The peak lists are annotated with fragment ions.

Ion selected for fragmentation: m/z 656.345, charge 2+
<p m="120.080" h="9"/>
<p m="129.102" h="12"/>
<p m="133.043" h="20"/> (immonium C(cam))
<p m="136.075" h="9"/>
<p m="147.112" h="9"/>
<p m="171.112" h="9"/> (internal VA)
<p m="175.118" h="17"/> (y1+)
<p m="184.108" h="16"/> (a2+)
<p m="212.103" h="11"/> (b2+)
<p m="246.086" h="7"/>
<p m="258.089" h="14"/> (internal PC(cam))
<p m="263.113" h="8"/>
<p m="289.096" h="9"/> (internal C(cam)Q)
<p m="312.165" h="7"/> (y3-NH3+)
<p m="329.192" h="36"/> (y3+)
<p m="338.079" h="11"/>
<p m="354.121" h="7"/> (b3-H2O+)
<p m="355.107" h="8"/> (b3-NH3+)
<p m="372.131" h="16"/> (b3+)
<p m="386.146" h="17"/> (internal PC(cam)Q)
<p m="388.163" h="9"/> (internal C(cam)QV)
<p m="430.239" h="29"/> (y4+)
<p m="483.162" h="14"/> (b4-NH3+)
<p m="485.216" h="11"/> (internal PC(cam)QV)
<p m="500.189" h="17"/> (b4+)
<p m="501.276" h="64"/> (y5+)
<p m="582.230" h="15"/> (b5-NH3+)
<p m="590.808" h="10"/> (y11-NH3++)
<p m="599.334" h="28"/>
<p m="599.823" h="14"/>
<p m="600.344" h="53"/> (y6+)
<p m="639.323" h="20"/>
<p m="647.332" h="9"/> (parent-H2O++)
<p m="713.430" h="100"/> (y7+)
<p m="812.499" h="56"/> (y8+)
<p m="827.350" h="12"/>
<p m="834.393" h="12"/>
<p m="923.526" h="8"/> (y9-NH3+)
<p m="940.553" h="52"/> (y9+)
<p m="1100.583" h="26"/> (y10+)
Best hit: NPC(cam)QVLVATPGR
Confidence: 99%
Close rivals: none close
Elemental formula: C55H94N18O17S | Share of listed intensity explained: 81% | Bond coverage: 9 of 11 | Neutral mass: 1310.675 Da | Residues the ladder does not order: N1-P2, P10-G11

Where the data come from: Sampled organism(s): Marchantia polymorpha. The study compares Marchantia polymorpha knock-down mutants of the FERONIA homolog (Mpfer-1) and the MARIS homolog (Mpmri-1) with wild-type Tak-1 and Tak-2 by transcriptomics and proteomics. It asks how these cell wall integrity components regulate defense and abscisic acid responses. Experimental condition: run type: fraction series; material: thallus with rhizoids; pooled conditions: Tak-1, Tak-2, Mpfer-1, Mpmri-1; extract: strong cation exchange fractionation; fraction: SCX fraction 5. Enzyme: trypsin. Instrument and fragmentation method: Q Exactive Plus, HCD.